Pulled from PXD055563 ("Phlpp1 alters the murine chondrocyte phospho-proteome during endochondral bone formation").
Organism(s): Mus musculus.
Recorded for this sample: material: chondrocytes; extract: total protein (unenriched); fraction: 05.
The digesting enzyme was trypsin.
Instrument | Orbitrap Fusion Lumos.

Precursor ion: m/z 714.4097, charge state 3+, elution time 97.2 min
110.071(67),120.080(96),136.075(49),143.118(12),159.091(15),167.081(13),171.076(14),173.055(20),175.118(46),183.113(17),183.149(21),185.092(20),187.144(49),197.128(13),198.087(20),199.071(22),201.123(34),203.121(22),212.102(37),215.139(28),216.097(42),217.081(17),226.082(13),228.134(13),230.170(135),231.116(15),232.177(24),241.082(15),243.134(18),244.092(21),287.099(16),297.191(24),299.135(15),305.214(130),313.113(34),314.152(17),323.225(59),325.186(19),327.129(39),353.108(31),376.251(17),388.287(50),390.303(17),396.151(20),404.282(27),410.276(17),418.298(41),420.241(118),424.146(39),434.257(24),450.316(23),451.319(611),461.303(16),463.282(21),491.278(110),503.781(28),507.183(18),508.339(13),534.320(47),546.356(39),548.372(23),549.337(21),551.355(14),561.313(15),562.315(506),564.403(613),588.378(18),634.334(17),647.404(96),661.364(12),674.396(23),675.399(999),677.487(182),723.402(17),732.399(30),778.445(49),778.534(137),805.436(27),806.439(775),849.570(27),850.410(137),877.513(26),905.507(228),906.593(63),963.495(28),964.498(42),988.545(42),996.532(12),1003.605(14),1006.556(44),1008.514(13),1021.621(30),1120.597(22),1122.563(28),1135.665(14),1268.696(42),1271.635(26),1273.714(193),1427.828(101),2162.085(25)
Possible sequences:
  [TMTpro]-DAALMVTNDGATILK[TMTpro], 0.99
PTMs: a TMTpro tag on the N-terminus and a TMTpro tag on K15
Theoretical neutral mass: 2140.2059 Da
Error: +0.6 ppm
Explained intensity: 71%
Bond coverage: 14 of 14
Precursor neutral mass: 2140.207 Da
Order not fixed by the main ion series: none
Assignments:
int DG	173.055
int VT-H2O	183.113
int TI-CO	187.144
int TI-H2O	197.128
int TN-H2O	198.087
int VT	201.123
int MV-CO	203.121
int TI	215.139
int TN	216.097
int MV	231.116
int DGA	244.092
int NDG	287.099
tag ion	305.214
b1+	420.241
y1+	451.319
a2+	463.282
b2+	491.278
a3+	534.320
b3+	562.315
y2+	564.403
a4+	647.404
b4+	675.399
y3+	677.487
a5+	778.445
y4+	778.534
b5+	806.439
y5+	849.570
a6+	877.513
b6+	905.507
y6+	906.593
b7-H2O+	988.545
y7-H2O+	1003.605
b7+	1006.556
y7+	1021.621
b8+	1120.597
y8+	1135.665